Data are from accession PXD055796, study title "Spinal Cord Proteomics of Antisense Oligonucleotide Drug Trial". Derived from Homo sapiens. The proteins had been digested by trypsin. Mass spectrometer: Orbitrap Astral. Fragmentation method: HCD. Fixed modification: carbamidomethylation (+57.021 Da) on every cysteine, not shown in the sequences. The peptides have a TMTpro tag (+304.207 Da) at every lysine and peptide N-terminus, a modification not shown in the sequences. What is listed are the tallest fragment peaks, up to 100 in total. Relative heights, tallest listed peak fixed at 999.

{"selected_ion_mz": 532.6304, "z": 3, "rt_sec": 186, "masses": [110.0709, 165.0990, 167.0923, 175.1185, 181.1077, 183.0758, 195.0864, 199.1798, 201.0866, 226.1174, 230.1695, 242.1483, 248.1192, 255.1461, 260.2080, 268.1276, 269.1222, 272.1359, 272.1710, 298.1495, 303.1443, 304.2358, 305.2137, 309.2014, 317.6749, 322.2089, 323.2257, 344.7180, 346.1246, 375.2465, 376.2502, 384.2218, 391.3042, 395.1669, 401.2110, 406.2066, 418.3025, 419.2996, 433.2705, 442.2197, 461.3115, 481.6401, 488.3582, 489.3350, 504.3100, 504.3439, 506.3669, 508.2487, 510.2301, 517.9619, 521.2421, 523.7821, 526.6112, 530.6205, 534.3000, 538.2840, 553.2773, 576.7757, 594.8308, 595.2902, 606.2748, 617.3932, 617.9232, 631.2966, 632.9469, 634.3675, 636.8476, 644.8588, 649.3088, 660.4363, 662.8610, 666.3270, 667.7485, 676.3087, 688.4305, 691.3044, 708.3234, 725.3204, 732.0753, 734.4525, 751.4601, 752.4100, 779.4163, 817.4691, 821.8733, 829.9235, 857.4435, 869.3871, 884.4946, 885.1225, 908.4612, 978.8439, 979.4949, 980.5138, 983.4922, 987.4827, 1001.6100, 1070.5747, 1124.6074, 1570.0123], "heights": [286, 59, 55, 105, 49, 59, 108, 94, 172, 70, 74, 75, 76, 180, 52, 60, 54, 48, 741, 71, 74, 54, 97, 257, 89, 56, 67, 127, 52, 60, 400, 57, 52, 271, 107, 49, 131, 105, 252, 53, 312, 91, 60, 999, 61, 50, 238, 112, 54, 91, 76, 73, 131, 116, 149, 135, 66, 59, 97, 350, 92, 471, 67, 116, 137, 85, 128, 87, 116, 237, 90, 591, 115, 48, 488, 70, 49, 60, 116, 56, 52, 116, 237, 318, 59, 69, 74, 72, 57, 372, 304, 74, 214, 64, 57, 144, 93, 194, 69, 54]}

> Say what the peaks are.
y1 +R: 175.1185
y2 +P: 272.1710
y3 +E: 401.2110
y5 +GH: 595.2902
y5^2: 298.1495
y6 +A: 666.3270
y7 +I: 779.4163
y8 +E: 908.4612
y9 +A: 979.4949
b1 +A: 376.2502
b2 +L: 489.3350
b3 +Q: 617.3932
b4 +A: 688.4305
b5 +E: 817.4691
b10^2: 662.8610
y2-NH3: 255.1461
y4-NH3: 521.2421
y6-NH3: 649.3088
a4: 660.4363
int GH-CO: 167.0923
int AE-H2O: 183.0758
int GH: 195.0864
int AE: 201.0866
int LQ: 242.1483
int AGHE: 395.1669
immonium H: 110.0709
intact tag: 305.2137

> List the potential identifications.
{"ALQAEIAGHEPR": "99%"}

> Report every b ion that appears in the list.
b1, b2, b3, b4, b5 and b10.

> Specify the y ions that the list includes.
y1, y2, y3, y5, y6, y7, y8 and y9.

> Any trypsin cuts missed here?
No site was missed.

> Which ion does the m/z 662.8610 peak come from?
m/z 662.8610, ion b10^2, the first 10 residues (ALQAEIAGHE), charge 2+.